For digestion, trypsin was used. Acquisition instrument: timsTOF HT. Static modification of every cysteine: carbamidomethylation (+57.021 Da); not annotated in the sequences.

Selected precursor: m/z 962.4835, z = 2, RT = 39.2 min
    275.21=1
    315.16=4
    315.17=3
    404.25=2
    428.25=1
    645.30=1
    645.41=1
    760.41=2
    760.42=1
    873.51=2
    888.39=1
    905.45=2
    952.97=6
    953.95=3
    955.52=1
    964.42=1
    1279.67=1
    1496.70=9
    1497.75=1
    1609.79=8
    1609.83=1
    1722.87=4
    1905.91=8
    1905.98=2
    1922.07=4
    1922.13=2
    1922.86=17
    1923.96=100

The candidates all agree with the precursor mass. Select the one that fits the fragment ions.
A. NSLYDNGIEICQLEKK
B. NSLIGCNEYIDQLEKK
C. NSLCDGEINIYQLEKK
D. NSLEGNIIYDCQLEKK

Candidate B. Ion matches (b and y): 7 for A, 14 for B, 7 for C and 7 for D.

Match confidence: 0.99
Fragment matches:
| m/z | ion |
|---|---|
| 1923.96 | prec |
| 1496.70 | y12 |
| 1609.79 | y13 |
| 1722.87 | y14 |
| 315.16 | b3 |
| 953.95 | prec-17(2+) |
| 873.51 | y7 |
| 404.25 | y3 |
| 905.45 | y15(2+) |
| 645.41 | y5 |
| 760.42 | y6 |
| 888.39 | b8 |
| 275.21 | y2 |
| 428.25 | b4 |
| 645.30 | b6 |
| 1279.67 | y10 |